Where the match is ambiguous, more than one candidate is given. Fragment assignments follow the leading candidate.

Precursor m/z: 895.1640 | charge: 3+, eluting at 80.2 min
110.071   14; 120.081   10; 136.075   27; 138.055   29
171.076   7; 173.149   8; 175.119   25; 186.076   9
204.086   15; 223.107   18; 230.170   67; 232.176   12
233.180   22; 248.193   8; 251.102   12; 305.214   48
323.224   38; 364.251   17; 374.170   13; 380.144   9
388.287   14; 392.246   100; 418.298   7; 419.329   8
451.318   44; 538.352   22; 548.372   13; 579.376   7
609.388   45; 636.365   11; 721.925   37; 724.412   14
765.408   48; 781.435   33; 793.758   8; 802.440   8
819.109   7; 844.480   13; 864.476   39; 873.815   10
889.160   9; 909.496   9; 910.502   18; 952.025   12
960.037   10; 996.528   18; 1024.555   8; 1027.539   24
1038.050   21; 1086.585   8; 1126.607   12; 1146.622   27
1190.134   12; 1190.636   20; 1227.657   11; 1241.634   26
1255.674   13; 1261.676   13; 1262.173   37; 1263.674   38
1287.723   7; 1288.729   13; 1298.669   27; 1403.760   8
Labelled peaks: -
Candidate: unidentified
Measured neutral mass: 2682.470 Da

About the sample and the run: Taxonomy: Homo sapiens. Proteins were subjected to digestion with trypsin. Acquisition details: instrument Orbitrap Exploris 480, fragmentation HCD.